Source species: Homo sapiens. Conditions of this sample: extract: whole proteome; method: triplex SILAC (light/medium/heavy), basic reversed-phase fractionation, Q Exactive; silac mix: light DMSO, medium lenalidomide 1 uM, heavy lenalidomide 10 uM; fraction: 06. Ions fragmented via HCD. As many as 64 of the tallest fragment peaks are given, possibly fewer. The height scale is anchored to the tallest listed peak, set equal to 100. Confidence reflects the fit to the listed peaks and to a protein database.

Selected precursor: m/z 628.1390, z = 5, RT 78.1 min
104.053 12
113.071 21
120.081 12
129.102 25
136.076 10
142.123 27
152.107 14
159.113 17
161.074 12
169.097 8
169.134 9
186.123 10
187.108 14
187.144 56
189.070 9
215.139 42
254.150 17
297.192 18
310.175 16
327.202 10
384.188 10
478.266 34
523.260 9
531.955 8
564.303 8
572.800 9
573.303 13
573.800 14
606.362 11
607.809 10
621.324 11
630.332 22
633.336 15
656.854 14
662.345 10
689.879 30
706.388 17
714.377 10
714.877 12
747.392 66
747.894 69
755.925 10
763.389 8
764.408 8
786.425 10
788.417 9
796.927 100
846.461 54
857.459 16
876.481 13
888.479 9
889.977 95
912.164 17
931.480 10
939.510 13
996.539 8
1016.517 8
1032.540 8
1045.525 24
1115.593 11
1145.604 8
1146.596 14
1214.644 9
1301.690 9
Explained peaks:
m/z 104.053: imm(M)
m/z 120.081: imm(F)
m/z 136.076: imm(Y)
m/z 159.113: int. VS-CO
m/z 161.074: int. GM-CO
m/z 169.097: int. PA
m/z 187.108: int. VS
m/z 187.144: a2
m/z 189.070: int. GM
m/z 215.139: b2
m/z 254.150: b3-H2O
m/z 297.192: int. KPA
m/z 310.175: y2
m/z 384.188: int. PTAN
m/z 478.266: y4
m/z 564.303: b11-H2O++
m/z 606.362: y5
m/z 621.324: b12-H2O++
m/z 630.332: b12++
m/z 633.336: y10++
m/z 689.879: y11++
m/z 714.377: b14-H2O++
m/z 714.877: b14-H2O++ isotope
m/z 747.392: y12++
m/z 747.894: y12++ isotope
m/z 764.408: b15-NH3++
m/z 788.417: y13-NH3++
m/z 796.927: y13++
m/z 846.461: y14++
m/z 876.481: b8
m/z 888.479: y23+++
m/z 889.977: y15++
m/z 912.164: y24+++
m/z 939.510: y16++
m/z 996.539: y17++
m/z 1145.604: b11
Interpretation: LTGMAFRVPTANVSVVDLTC(+57.02)RLEKPAKY
Certainty: very strong, 99%
Other candidates: none
Modifications: carbamidomethylation on C20 | Monoisotopic mass: 3135.6573 Da | Precursor mass error: +0.4 ppm | Bonds covered: 15 of 27 | Protein: Glyceraldehyde-3-phosphate dehydrogenase (GAPDH, P04406) | Protein's organism: Homo sapiens | Measured neutral mass: 3135.659 Da